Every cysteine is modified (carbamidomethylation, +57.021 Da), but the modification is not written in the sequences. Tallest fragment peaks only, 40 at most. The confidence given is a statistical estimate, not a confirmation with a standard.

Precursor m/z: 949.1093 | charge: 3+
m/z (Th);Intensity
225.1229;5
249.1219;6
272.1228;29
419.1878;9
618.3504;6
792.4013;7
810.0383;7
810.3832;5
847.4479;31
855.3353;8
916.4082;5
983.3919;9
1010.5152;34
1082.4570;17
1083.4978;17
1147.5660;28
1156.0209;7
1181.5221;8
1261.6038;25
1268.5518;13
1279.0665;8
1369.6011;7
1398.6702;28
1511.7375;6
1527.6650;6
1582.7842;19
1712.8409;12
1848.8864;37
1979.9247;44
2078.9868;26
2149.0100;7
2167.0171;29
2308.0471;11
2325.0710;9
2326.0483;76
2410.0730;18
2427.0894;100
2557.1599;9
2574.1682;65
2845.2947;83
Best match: GDVFTCSVMHEALHNHYTQK[Formyl]SISR (prob. 60%); else GDVFTCSVMHEALHNHYTQKS[Formyl]ISR (prob. 10%); else GDVFTCSVMHEALHNHYTQKSIS[Formyl]R (prob. 10%)
The fragments leave the site open.
Ions assigned, taking the likeliest candidate:
| m/z | ion |
|---|---|
| 249.1219 | internal FT |
| 272.1228 | b3 |
| 419.1878 | b4 |
| 618.3504 | y5 |
| 847.4479 | y7 |
| 1010.5152 | y8 |
| 1147.5660 | y9 |
| 1261.6038 | y10 |
| 1279.0665 | y21-17^2+ |
| 1398.6702 | y11 |
| 1511.7375 | y12 |
| 1582.7842 | y13 |
| 1848.8864 | y15 |
| 1979.9247 | y16 |
| 2078.9868 | y17 |
| 2149.0100 | y18-17 |
| 2308.0471 | y19-18 |
| 2326.0483 | y19 |
| 2410.0730 | y20-17 |
| 2427.0894 | y20 |
| 2557.1599 | y21-17 |
| 2574.1682 | y21 |
| 2845.2947 | prec |

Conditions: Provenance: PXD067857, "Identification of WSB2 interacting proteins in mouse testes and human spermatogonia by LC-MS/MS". The study's record names Homo sapiens and Mus musculus. Conditions of this sample: material: spermatogonia cell line lysate; treatment: anti-WSB2 pull-down. Cleavage enzyme: trypsin. Instrument: Orbitrap Fusion Lumos. Fragment peaks have been charge-reduced to 1+ wherever their charge could be determined.